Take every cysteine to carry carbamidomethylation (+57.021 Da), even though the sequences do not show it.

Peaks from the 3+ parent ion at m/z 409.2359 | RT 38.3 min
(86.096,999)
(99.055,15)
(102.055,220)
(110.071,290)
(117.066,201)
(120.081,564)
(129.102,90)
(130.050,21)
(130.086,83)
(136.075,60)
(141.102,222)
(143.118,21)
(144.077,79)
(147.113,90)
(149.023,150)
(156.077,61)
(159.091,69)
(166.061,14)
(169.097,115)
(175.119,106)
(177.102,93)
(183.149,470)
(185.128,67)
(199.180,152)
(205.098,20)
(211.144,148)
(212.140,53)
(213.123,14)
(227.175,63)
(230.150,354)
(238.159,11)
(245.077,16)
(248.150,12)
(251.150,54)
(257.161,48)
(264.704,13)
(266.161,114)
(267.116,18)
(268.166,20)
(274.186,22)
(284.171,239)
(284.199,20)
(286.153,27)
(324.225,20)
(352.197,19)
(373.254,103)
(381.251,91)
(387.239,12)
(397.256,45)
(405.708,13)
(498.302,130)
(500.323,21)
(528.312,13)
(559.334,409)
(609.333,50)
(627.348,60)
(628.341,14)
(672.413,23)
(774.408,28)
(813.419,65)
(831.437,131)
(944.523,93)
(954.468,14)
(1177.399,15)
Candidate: APILGFETIHK (99%)
Calculated monoisotopic mass: 1224.6867 Da; Precursor error: -0.6 ppm; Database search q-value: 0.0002; Protein: Flagellar assembly factor FliW 2 (fliW2, O25929); Residues: 7-17; Precursor neutral mass: 1224.686 Da; Order not shown by the fragments: A1-P2
Explained peaks: 86.096: imm L/I; 102.055: imm E; 110.071: imm H; 120.081: imm F; 129.102: y1-H2O; 130.086: y1-NH3; 141.102: a2; 147.113: y1; 169.097: b2; 177.102: int(GF-CO); 183.149: int(PI-CO); 199.180: int(IL-CO); 205.098: int(GF); 211.144: int(PI); 227.175: int(IL); 251.150: int(IH); 266.161: y2-H2O; 284.171: y2; 284.199: int(ILG); 324.225: int(PIL); 352.197: int(TIH); 381.251: int(PILG); 397.256: y3; 498.302: y4; 609.333: y5-H2O; 627.348: y5; 774.408: y6; 813.419: y7-H2O; 831.437: y7; 944.523: y8

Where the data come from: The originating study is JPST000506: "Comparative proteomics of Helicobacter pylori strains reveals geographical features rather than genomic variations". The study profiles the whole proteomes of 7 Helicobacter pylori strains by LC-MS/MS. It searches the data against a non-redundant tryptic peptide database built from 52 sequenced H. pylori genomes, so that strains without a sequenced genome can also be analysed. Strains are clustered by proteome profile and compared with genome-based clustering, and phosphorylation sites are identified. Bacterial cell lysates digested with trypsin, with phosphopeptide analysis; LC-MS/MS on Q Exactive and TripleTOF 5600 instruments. Sample details: organism: Helicobacter pylori. Digestion: trypsin.